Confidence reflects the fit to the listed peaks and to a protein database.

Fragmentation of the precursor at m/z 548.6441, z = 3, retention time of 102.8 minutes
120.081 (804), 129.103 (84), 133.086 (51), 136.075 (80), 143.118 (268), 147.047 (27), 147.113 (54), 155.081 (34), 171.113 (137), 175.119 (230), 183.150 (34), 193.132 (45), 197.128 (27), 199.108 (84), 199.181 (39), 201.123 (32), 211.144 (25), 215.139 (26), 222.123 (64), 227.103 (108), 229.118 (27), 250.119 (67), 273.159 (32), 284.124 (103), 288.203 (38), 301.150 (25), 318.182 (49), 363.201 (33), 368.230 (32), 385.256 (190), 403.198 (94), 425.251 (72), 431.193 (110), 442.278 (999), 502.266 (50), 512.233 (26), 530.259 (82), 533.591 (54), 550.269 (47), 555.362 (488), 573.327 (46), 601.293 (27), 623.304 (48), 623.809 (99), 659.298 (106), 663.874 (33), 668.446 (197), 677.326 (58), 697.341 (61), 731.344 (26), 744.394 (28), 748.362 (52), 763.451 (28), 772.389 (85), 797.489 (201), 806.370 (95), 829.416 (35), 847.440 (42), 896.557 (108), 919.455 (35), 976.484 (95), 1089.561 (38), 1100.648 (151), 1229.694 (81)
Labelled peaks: y1 +R 175.119, y2 +L 288.203, y3 +P 385.256, y3++ 193.132, y4 +G 442.278, y5 +L 555.362, y6 +L 668.446, y7 +E 797.489, y8 +V 896.557, y10 +GF 1100.648, y11 +E 1229.694, y12++ +P 663.874, b2 +GI 171.113, b3 +F 318.182, b6 +PEG 601.293, b7 +F 748.362, b8 +V 847.440, b9 +E 976.484, b10 +L 1089.561, y3-NH3 368.230, y4-NH3 425.251, a2 143.118, int GP 155.081, int PL-CO 183.150, int PE-CO 199.108, int VE-CO 201.123, int PL 211.144, int PE 227.103, int VE 229.118, int PEG 284.124, int FPEG 431.193, int PEGFV 530.259, immonium F 120.081
Assignment: GIFPEGFVELLGPLR
Est. probability: 0.99
Mods: none
Molecular formula: C79H122N18O20
Mass error: +1.3 ppm
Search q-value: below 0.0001
From protein: Dynamin-binding protein (DNMBP, Q6XZF7)
Organism: Homo sapiens

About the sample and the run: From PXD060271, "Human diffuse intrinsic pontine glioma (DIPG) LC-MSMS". Sample: Homo sapiens. Proteolytic enzyme: trypsin. Run on Q Exactive HF, fragmented with HCD.